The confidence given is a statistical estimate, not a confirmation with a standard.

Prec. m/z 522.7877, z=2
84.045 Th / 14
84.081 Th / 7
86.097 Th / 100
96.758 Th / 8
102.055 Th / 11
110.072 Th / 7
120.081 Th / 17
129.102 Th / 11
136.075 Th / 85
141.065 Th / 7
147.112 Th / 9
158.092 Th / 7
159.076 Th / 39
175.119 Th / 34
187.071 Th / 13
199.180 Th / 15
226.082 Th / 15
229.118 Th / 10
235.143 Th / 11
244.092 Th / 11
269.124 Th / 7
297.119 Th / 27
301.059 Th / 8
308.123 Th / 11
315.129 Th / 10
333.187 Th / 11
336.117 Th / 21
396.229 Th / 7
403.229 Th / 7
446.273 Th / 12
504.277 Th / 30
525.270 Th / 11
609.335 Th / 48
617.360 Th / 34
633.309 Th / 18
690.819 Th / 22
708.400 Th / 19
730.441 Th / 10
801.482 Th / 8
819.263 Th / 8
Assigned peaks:
imm. E-H2O 84.05
imm. L/I 86.10
a1+ 102.06
y1-NH3+ 158.09
y1+ 175.12
b2-H2O+ 226.08
LD internal 229.12
b2+ 244.09
b3-H2O+ 297.12
b3+ 315.13
y3+ 403.23
y4+ 504.28
y5+ 617.36
y6+ 730.44
y7+ 801.48
Candidates, best first:
1) ENALLTLDR [firm]
Mods: none
Monoisotopic mass: 1043.5611 Da
Precursor mass error: -0.3 ppm
Explained intensity: 43%
Cleavages seen: 6 of 8
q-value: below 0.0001
From protein: Ras-GAP domain-containing protein (TRIADDRAFT_37304, B3RR54)
Protein positions: 430-438
Observed mass: 1043.561 Da
Stretches of unproven order: E1-N2, L7-D8

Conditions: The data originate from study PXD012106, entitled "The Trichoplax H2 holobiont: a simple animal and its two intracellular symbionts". Sample from Trichoplax sp. H2. The sample was digested using trypsin. Setup: Q Exactive, HCD.